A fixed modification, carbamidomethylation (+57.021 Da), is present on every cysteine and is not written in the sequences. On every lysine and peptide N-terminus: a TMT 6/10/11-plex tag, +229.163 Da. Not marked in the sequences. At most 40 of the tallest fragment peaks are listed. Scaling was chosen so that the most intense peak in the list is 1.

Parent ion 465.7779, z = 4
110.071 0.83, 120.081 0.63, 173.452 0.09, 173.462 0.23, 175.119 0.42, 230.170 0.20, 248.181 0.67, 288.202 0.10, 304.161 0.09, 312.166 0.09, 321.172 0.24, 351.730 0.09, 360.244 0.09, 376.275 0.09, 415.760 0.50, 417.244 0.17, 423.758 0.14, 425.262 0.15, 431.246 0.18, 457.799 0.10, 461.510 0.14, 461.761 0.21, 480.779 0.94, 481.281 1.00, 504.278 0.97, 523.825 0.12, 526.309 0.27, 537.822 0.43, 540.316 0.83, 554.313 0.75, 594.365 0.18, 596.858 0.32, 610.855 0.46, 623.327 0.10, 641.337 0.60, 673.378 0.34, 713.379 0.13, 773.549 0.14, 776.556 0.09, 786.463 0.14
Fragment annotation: 175.119 -> y1 | 288.202 -> y2 | 425.262 -> y3 | 526.309 -> y4 | 673.378 -> y5 | 786.463 -> y6 | 351.730 -> b2(2+) | 415.760 -> b3(2+) | 481.281 -> b4(2+) | 537.822 -> b5(2+) | 594.365 -> b6(2+) | 110.071 -> immonium H | 120.081 -> immonium F | 230.170 -> cleaved tag
Top candidate: DKQMLLFTHIR (secure)
Modifications: only the fixed ones | Monoisotopic mass: 1859.0857 Da | Mass error: -1.7 ppm | Intensity explained: 40% | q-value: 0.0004 | Observed mass: 1859.082 Da | Order not shown by the fragments: D1-K2

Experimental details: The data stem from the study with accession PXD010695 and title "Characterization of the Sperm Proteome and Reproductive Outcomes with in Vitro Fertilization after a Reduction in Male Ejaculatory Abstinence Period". organism=Homo sapiens. The protease used was trypsin. Instrument used: Orbitrap Fusion. Fragmentation used: HCD.